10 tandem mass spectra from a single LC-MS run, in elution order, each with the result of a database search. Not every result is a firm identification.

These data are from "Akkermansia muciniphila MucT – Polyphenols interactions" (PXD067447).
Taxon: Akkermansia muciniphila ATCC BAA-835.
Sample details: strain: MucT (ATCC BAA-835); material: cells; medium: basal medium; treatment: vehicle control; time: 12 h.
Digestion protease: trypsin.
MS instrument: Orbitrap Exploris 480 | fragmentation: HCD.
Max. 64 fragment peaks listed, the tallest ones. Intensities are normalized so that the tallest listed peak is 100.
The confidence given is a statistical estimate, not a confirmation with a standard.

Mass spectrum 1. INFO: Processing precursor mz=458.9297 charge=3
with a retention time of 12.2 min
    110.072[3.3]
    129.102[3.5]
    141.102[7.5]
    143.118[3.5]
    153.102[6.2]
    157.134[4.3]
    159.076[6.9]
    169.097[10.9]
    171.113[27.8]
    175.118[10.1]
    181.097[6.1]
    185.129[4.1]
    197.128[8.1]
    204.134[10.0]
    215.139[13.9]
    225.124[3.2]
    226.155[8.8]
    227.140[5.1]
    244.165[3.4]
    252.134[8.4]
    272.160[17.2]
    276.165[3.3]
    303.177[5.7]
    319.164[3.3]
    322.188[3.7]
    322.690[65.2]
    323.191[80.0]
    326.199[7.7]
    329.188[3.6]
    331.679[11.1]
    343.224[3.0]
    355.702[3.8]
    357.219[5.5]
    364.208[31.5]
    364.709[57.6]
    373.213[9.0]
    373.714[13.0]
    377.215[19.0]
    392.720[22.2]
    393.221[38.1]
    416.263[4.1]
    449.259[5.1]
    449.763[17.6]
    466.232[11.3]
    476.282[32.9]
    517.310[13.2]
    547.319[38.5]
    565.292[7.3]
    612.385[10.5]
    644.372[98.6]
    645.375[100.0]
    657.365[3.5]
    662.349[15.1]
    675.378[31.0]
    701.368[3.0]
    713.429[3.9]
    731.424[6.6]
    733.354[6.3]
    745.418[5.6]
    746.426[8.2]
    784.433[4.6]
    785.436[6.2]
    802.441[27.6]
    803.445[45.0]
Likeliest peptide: VIRDKTPVFDGK 0.90
Annotation:
m/z 204.134: y2
m/z 319.164: y3
m/z 466.232: y4
m/z 565.292: y5
m/z 662.349: y6
m/z 331.679: y6^2
m/z 612.385: b5
m/z 713.429: b6
m/z 357.219: b6^2
m/z 129.102: y1-H2O
Likely co-fragmented peptide: IGTPAVTTR, charge 2, m/z 458.27; its peaks: b2 171.113, y1 175.118, b3 272.160, y2 276.165, y3 377.215, y4 476.282, y5 547.319, y6 644.372, y7 745.418, y8 802.441

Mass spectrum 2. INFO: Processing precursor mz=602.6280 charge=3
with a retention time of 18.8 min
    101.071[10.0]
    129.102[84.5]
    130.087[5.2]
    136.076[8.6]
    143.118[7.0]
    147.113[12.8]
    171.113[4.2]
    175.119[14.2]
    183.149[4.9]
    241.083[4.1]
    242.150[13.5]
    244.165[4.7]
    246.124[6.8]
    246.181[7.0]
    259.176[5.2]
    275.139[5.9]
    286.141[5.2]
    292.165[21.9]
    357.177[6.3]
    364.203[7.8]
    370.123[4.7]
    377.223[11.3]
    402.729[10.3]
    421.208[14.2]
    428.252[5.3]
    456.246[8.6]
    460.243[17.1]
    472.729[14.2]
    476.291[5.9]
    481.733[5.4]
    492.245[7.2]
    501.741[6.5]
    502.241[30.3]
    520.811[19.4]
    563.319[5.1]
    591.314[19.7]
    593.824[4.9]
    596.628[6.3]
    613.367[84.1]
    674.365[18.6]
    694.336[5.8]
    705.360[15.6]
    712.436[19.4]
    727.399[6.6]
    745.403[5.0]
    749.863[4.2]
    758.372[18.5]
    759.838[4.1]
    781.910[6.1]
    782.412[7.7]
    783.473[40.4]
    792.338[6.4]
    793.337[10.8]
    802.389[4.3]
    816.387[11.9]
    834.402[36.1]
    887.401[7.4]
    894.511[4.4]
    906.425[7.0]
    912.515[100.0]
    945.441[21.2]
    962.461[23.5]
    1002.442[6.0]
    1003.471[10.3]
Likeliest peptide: SWQERAEDRTQMLR 0.90
Annotation:
m/z 175.119: y1
m/z 402.729: y6^2
m/z 460.243: y7^2
m/z 887.401: b7
m/z 1002.442: b8
m/z 759.838: b12^2
m/z 816.387: b13^2
m/z 694.336: y11-NH3^2
m/z 246.124: a2
m/z 596.628: precursor-H2O^3
m/z 101.071: immonium Q
Likely co-fragmented peptide: AGLQENDVMVK, charge 2, m/z 602.30; its peaks: y1 147.113, b3 242.150, y2 246.181, y3 377.223, y4 476.291, y5 591.314, y6 705.360, y7 834.402, y8 962.461

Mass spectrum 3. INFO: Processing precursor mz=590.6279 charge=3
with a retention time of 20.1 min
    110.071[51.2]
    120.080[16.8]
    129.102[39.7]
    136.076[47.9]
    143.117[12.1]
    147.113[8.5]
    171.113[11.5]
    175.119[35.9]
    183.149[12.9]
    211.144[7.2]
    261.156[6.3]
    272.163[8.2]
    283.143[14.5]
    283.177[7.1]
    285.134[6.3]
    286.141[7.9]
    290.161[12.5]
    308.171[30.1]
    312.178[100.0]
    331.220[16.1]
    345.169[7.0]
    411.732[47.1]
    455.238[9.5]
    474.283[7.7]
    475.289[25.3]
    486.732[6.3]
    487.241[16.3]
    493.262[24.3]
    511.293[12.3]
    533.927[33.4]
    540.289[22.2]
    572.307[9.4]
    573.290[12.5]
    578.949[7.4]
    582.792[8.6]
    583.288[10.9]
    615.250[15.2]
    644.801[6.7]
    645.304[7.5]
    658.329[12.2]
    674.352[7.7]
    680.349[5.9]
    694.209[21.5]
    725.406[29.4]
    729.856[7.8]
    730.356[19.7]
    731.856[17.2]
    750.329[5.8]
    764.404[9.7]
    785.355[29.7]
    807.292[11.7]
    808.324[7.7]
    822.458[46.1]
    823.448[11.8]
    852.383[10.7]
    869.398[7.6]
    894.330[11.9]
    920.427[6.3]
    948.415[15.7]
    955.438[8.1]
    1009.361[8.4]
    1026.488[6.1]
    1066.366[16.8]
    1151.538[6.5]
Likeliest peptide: GLHFNTDYPGKLDHR 0.99
Annotation:
m/z 175.119: y1
m/z 312.178: y2
m/z 540.289: y4
m/z 725.406: y6
m/z 822.458: y7
m/z 411.732: y7^2
m/z 493.262: y8^2
m/z 658.329: y11^2
m/z 731.856: y12^2
m/z 533.927: y13^3
m/z 171.113: b2
m/z 308.171: b3
m/z 455.238: b4
m/z 785.355: b7
m/z 948.415: b8
m/z 729.856: b13^2
m/z 290.161: b3-H2O
m/z 143.117: a2
m/z 920.427: a8
m/z 283.177: int(PGK)
m/z 285.134: int(HF)
m/z 110.071: immonium H
m/z 120.080: immonium F
m/z 136.076: immonium Y

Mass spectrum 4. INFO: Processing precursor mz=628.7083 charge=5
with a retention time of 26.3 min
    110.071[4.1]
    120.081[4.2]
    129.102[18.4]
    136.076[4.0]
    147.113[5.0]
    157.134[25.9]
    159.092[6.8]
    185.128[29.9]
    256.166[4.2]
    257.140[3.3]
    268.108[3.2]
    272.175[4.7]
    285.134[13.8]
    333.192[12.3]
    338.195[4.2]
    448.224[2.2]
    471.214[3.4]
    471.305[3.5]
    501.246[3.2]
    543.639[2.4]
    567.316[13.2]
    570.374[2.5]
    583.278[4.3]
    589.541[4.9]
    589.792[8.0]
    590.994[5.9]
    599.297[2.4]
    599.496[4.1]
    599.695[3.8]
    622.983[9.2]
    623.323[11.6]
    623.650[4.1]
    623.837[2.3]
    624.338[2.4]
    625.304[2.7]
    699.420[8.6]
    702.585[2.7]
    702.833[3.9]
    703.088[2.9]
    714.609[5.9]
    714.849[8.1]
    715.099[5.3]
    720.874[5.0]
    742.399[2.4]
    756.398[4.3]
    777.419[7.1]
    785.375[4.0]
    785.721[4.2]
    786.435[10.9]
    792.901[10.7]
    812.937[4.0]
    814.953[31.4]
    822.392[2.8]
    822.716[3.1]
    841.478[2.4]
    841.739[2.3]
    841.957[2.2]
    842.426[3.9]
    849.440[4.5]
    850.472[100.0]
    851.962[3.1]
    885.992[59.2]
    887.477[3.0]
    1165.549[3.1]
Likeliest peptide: FHWAKDPQSRPADFYKPDYDVKDWK 0.90
Annotation:
m/z 147.113: y1
m/z 333.192: y2
m/z 448.224: y3
m/z 338.195: y5^2
m/z 1165.549: y9
m/z 583.278: y9^2
m/z 785.721: y19^3
m/z 599.297: y24^5
m/z 285.134: b2
m/z 471.214: b3
m/z 785.375: b6
m/z 822.392: b20^3
m/z 129.102: y1-H2O
m/z 257.140: a2
m/z 625.304: precursor-NH3^5
m/z 110.071: immonium H
m/z 120.081: immonium F
m/z 136.076: immonium Y
m/z 159.092: immonium W
m/z 599.496: y24^5 iso1
m/z 599.695: y24^5 iso2

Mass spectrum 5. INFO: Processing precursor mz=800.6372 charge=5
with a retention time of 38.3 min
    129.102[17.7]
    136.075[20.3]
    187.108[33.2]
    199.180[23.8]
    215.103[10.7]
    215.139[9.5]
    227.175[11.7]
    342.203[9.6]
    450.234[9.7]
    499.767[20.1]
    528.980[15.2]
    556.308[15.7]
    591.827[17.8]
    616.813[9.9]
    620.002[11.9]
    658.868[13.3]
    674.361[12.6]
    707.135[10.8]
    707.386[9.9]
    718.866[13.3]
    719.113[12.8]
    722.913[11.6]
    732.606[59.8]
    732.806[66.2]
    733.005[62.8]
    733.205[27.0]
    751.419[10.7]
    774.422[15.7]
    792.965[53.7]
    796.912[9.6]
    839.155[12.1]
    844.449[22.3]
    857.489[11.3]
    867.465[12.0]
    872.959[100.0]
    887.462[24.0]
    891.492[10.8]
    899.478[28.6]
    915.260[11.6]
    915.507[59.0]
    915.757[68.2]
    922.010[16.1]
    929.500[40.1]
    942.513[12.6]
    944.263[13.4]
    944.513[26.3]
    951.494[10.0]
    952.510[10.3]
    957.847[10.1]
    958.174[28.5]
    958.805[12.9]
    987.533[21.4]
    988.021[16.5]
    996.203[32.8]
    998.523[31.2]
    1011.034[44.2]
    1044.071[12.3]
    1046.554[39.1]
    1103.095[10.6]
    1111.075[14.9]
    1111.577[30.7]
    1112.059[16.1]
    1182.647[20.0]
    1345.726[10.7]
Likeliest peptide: LLDPPLHEFLPQTKEQQLDLAQKIGM[Oxidation]PVEVIMRR 0.35; or LLDPPLHEFLPQTKEQQLDLAQKIGMPVEVIM[Oxidation]RR 0.25; or something unlisted 0.40
Same sequence; the site is what is uncertain.
Annotation (best match):
m/z 658.868: y11^2
m/z 722.913: y12^2
m/z 227.175: b2
m/z 342.203: b3
m/z 915.507: b8
m/z 751.419: b13^2
m/z 199.180: a2

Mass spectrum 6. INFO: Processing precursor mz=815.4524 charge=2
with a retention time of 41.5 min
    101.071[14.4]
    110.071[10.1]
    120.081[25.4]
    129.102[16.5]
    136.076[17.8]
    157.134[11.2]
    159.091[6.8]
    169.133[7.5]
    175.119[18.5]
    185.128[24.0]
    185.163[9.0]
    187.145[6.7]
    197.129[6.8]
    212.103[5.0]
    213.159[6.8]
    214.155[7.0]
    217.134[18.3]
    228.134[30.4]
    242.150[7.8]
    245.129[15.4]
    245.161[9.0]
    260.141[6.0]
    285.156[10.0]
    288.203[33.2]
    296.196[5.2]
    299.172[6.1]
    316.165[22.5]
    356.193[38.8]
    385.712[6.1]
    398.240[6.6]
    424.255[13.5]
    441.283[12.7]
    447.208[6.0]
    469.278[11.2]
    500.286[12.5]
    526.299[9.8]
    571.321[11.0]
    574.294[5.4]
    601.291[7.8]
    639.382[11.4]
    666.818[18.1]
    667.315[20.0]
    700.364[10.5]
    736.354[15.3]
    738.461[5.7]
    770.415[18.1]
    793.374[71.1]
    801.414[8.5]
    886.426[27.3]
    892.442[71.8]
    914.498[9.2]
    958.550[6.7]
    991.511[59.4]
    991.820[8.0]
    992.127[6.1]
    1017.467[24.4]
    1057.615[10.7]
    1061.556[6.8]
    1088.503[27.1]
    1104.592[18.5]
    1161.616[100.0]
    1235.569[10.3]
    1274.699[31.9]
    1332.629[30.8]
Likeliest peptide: AGVQIGLVVGGGNFWR 0.90
Annotation:
m/z 175.119: y1
m/z 736.354: y6
m/z 793.374: y7
m/z 892.442: y8
m/z 991.511: y9
m/z 1104.592: y10
m/z 1161.616: y11
m/z 1274.699: y12
m/z 228.134: b3
m/z 356.193: b4
m/z 469.278: b5
m/z 526.299: b6
m/z 639.382: b7
m/z 101.071: a2
m/z 441.283: a5
m/z 185.163: int(LV-CO)
m/z 213.159: int(LV)
m/z 214.155: int(QI-CO)
m/z 242.150: int(QI)
m/z 285.156: int(GVQ)
m/z 299.172: int(QIG)
m/z 398.240: int(GVQI)
m/z 120.081: immonium F
m/z 159.091: immonium W

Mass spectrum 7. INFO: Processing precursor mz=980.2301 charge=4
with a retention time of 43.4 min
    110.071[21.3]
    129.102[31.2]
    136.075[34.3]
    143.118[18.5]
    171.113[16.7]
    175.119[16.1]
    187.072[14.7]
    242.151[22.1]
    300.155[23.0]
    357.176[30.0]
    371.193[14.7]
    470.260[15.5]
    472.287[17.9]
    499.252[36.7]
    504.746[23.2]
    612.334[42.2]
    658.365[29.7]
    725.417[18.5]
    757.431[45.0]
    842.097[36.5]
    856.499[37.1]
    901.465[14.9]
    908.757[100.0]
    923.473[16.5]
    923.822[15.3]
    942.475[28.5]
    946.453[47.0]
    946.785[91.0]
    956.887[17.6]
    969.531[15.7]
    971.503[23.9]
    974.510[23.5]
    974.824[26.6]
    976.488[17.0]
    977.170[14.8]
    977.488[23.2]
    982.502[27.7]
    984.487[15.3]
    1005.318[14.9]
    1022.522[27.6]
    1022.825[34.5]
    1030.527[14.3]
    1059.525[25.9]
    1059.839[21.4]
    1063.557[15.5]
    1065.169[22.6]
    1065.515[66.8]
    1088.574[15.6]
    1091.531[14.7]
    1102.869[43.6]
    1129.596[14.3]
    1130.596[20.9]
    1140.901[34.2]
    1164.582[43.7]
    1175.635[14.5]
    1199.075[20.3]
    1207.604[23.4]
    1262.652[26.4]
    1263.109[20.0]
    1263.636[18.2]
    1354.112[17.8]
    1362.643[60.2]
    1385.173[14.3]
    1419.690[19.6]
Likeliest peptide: GELQAILQDILPETPSYETEEKGPRDAENRFESR 0.90
Annotation:
m/z 175.119: y1
m/z 504.746: y8^2
m/z 1199.075: y20^2
m/z 1362.643: y23^2
m/z 908.757: y23^3
m/z 946.453: y24^3
m/z 1065.169: y27^3
m/z 1102.869: y28^3
m/z 187.072: b2
m/z 300.155: b3
m/z 499.252: b5
m/z 612.334: b6
m/z 725.417: b7
m/z 1354.112: y23-NH3^2
m/z 1263.109: b23-NH3^2
m/z 357.176: int(LQD)
m/z 371.193: int(ELQ)
m/z 470.260: int(ILQD)
m/z 136.075: immonium Y
m/z 946.785: y24^3 iso1

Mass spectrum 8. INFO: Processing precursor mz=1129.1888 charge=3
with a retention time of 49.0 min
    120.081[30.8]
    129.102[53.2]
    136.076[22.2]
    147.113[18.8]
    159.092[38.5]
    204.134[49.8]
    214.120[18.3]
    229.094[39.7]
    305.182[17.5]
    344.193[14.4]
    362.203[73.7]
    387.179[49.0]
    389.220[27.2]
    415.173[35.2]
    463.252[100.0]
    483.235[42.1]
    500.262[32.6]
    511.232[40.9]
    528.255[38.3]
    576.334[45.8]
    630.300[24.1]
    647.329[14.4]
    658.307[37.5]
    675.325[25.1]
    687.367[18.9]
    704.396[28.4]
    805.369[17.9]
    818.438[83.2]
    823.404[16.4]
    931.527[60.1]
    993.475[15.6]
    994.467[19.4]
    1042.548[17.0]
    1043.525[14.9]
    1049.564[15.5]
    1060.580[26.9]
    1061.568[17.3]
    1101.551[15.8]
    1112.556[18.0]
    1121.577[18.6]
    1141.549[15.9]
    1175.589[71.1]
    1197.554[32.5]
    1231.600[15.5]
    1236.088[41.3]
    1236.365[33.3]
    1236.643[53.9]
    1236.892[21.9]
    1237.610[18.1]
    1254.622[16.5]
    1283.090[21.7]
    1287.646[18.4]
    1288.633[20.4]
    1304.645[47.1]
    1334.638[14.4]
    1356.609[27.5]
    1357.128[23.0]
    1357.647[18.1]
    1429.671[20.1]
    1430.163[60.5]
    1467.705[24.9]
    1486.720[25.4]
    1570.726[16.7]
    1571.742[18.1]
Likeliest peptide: GGNWLFFGNPYKATDFCYEDELNQLTGTGK 0.99
Annotation:
m/z 147.113: y1
m/z 204.134: y2
m/z 305.182: y3
m/z 362.203: y4
m/z 463.252: y5
m/z 576.334: y6
m/z 704.396: y7
m/z 818.438: y8
m/z 931.527: y9
m/z 1060.580: y10
m/z 1175.589: y11
m/z 1304.645: y12
m/z 1467.705: y13
m/z 1570.726: y14
m/z 1429.671: y25^2
m/z 229.094: b3
m/z 415.173: b4
m/z 528.255: b5
m/z 675.325: b6
m/z 993.475: b9
m/z 129.102: y1-H2O
m/z 344.193: y4-H2O
m/z 687.367: y7-NH3
m/z 1042.548: y10-H2O
m/z 1043.525: y10-NH3
m/z 511.232: b5-NH3
m/z 658.307: b6-NH3
m/z 805.369: b7-NH3
m/z 387.179: a4
m/z 500.262: a5
m/z 647.329: a6
m/z 389.220: int(PYK)
m/z 120.081: immonium F
m/z 136.076: immonium Y
m/z 159.092: immonium W
m/z 1430.163: y25^2 iso1
m/z 1571.742: y14 iso1

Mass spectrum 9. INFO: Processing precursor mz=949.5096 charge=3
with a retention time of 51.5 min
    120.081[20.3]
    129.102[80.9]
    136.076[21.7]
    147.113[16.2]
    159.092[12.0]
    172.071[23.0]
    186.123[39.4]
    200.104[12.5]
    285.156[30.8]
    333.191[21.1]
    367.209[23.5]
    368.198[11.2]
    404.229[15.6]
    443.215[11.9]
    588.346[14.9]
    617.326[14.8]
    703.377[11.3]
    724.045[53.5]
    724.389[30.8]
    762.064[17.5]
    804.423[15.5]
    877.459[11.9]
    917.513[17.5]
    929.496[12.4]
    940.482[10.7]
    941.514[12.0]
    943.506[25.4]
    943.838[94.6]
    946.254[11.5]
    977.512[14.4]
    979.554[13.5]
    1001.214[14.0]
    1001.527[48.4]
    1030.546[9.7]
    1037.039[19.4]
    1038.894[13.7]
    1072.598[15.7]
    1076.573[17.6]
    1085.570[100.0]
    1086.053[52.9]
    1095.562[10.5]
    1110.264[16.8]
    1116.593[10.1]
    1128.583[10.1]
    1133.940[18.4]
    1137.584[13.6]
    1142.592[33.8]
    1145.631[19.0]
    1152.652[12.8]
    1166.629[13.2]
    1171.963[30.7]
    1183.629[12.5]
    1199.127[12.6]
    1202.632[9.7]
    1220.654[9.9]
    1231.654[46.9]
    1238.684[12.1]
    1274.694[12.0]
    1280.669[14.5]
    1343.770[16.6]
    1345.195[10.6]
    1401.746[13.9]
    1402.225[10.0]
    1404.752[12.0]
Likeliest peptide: QAGKPTVAILDNAYMKDLLTDALAWK 0.90
Annotation:
m/z 147.113: y1
m/z 333.191: y2
m/z 404.229: y3
m/z 588.346: y5
m/z 703.377: y6
m/z 804.423: y7
m/z 917.513: y8
m/z 1145.631: y10
m/z 1404.752: y12
m/z 1231.654: y22^2
m/z 200.104: b2
m/z 129.102: y1-H2O
m/z 1128.583: y10-NH3
m/z 367.209: b4-H2O
m/z 368.198: b4-NH3
m/z 943.506: precursor-H2O^3
m/z 943.838: precursor-NH3^3
m/z 136.076: immonium Y
m/z 159.092: immonium W

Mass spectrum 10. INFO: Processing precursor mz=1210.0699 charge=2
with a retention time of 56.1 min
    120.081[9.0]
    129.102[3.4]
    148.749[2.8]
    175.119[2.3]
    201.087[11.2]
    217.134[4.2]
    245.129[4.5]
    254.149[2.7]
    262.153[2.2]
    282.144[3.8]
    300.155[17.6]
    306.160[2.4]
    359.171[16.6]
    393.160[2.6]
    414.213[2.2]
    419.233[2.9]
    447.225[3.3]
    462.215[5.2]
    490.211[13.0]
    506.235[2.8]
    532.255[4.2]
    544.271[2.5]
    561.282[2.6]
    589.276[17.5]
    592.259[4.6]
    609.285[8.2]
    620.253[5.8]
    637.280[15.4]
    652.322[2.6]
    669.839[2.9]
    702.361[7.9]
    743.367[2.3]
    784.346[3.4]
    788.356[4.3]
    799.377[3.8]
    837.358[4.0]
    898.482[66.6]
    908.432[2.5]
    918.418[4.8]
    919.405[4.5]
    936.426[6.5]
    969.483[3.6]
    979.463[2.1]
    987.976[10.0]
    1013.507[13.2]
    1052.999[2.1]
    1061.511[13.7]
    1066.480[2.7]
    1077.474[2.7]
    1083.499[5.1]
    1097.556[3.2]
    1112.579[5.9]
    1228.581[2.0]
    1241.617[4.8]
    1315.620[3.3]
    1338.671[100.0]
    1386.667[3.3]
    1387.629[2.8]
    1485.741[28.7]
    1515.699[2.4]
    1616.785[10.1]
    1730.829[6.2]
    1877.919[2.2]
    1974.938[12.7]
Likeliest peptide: ANLSLEEFEASMQGIFSTCVSR 0.90
Annotation:
m/z 175.119: y1
m/z 262.153: y2
m/z 799.377: y7
m/z 969.483: y9
m/z 1097.556: y10
m/z 1228.581: y11
m/z 1315.620: y12
m/z 1386.667: y13
m/z 1515.699: y14
m/z 245.129: y2-NH3
m/z 282.144: b3-NH3
m/z 120.081: immonium F